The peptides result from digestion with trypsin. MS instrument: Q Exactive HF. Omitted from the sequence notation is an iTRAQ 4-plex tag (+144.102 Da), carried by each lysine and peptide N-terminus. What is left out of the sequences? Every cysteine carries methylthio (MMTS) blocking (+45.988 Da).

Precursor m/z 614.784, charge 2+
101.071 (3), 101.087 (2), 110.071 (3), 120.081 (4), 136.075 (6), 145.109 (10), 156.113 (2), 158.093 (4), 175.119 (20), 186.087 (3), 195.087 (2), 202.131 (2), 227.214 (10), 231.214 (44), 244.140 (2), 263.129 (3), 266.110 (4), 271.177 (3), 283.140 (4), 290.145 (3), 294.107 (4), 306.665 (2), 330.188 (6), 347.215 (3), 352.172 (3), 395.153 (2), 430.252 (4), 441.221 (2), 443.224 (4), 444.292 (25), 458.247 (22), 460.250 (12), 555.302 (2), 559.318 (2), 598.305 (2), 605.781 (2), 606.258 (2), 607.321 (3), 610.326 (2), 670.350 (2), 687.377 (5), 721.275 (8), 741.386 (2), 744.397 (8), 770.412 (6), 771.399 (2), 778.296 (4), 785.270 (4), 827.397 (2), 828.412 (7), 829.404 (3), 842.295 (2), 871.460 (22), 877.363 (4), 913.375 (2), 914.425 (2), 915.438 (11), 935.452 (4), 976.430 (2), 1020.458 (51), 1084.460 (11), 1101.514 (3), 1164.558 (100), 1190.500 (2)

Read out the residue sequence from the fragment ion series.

Converting the precursor at m/z 614.784 (2+) to neutral mass gives 1227.553 Da.

From a start of water plus a proton (19.018), the y ions read from the C-terminal end:
y1 175.119: +156.101 = R
y 444.292: +269.173 = possibly L/I + R (order not shown)
y 559.318: +115.026 = D
y 687.377: +128.059 = Q
y 935.452: +248.075 = possibly C(+45.99) + V, or M(+15.99) + T (order not shown)
Mass difference, last y ion to MH+: 293.11 = C(+45.99) with the terminal +144.10

Here is the b series, read from the N-terminus and starting from a proton (1.007):
b1 294.107: +293.100 = C(+45.99) with the terminal +144.10
b2 395.153: +101.046 = T
b 785.270: +390.117 = a stretch that the mass alone does not identify
b 842.295: +57.025 = G
Spacing between the final b ion and MH+ minus water: 368.26 = a stretch that the mass alone does not identify

Between the cleavages of b 395.153 and y 687.377, by the precursor mass: 147.04 = M(+15.99)
Between the cleavages of b 842.295 and y 175.119, by the precursor mass: 212.15 = possibly L/I + V (order not shown)

Sequence with mass gaps: CTM[Oxidation]QDG[212.15]R.

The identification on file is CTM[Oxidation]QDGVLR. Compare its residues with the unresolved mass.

VL weighs 212.152, for the gap of 212.15.
Its calculated mass is 1227.553 Da, and the precursor gives 1227.553.

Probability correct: 99%
Fragment annotation:
| m/z | ion |
|---|---|
| 175.119 | y1 +R |
| 444.292 | y4 +GVL |
| 559.318 | y5 +D |
| 687.377 | y6 +Q |
| 935.452 | y8 +TM[Oxidation] |
| 294.107 | b1 +C |
| 395.153 | b2 +T |
| 785.270 | b5 +M[Oxidation]QD |
| 842.295 | b6 +G |
| 158.093 | y1-17 |
| 271.177 | y2-17 |
| 670.350 | y6-17 |
| 770.412 | y7-64 |
| 871.460 | y8-64 |
| 721.275 | b5-64 |
| 778.296 | b6-64 |
| 877.363 | b7-64 |
| 266.110 | a1 |
| 605.781 | prec-18^2 |
| 101.071 | imm Q |
| 145.109 | cleaved tag |